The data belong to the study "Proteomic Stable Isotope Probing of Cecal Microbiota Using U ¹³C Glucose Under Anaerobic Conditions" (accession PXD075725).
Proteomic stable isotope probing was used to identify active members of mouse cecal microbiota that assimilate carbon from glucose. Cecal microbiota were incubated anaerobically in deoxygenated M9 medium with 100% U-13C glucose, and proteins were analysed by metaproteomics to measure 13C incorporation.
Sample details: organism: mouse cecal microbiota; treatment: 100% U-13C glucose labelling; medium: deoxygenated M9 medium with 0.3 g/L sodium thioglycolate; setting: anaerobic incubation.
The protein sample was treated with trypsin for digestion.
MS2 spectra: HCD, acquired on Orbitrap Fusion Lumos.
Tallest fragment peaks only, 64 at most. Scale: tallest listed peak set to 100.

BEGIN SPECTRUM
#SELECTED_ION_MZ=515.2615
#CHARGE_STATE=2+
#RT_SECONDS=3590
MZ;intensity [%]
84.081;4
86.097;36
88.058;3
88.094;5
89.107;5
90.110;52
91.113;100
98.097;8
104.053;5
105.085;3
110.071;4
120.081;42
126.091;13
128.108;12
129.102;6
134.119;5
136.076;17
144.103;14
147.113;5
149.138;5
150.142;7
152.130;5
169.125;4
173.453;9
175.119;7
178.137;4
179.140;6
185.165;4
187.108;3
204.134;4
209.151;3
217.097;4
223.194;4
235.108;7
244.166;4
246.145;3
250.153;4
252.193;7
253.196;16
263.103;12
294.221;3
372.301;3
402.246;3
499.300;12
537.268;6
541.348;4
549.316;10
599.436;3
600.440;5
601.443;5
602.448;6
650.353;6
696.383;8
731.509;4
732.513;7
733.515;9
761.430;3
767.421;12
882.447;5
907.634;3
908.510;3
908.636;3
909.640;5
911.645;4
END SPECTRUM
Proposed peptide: FDAFFNIR
Estimated confidence: almost certain
Mods: none; Chemical formula: C50H68N12O12; Precursor error: +0.5 ppm; Share of listed intensity explained: 24%; Bonds covered: 6 of 7; Order taken from the database: N6-I7
Fragment matches: 86.097 -> immonium L/I, 120.081 -> immonium F, 175.119 -> y1+, 235.108 -> a2+, 263.103 -> b2+, 402.246 -> y3+, 549.316 -> y4+, 696.383 -> y5+, 767.421 -> y6+, 882.447 -> y7+